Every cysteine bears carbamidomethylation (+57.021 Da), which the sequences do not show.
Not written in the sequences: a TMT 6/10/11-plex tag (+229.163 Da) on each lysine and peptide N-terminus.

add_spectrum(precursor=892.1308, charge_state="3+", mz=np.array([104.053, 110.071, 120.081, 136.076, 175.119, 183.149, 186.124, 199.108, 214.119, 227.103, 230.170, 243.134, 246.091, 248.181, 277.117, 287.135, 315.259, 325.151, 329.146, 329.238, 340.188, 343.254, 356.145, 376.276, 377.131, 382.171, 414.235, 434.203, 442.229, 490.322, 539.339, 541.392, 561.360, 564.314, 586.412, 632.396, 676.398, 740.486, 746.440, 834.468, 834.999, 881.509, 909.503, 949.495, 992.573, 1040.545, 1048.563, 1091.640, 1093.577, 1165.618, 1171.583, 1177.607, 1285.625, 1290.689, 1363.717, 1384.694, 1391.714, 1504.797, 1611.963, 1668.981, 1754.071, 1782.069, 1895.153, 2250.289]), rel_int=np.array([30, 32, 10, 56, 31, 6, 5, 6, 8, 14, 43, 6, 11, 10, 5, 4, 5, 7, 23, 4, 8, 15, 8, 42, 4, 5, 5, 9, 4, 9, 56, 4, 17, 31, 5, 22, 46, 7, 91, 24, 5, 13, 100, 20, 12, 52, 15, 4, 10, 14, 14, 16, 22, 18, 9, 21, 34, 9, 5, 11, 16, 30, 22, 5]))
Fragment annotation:
- 909.50: b6+
- 746.44: b5+
- 136.08: Imm-Y
- 539.34: y2+
- 1040.55: b7+
- 676.40: y3+
- 230.17: tag ion
- 376.28: y1+
- 110.07: Imm-H
- 104.05: Imm-M
- 834.47: y5+
- 632.40: b4+
- 1285.63: b9+
- 1384.69: b10+
- 949.50: y6+
- 1290.69: y9+
- 561.36: b3+
- 1177.61: y8+
- 1048.56: y7+
- 343.25: b1+
- 1171.58: b8+
- 881.51: a6+
- 246.09: int. MN
- 120.08: Imm-F
- 490.32: b2+
- 214.12: int. NV
- 243.13: int. IE
- 315.26: a1+
- 186.12: int. NV-CO
- 377.13: int. MMN
Match: LFAANYMMNVIEVDSAHYK (confident)
Mods: only the fixed ones
Molecular formula: C116[13C]8H190N26[15N]2O33S2
Precursor error: +0.2 ppm
Matched intensity: 68%
Bond coverage: 17 of 18
Protein: E3 ubiquitin-protein ligase DTX3L (DTX3L, Q8TDB6)
Precursor neutral mass: 2673.371 Da
Order taken from the database: S15-A16

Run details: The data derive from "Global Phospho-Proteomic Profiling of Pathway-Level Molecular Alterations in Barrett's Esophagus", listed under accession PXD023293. The sample material stems from Homo sapiens. Conditions of this sample: material: esophageal biopsy; multiplexed: Barrett's esophagus, paired adjacent normal and non-Barrett's control biopsies. The peptides result from digestion with trypsin. The instrument in this experiment was Q Exactive HF-X. Fragment m/z values are singly charged equivalents where a charge could be assigned, and as recorded otherwise.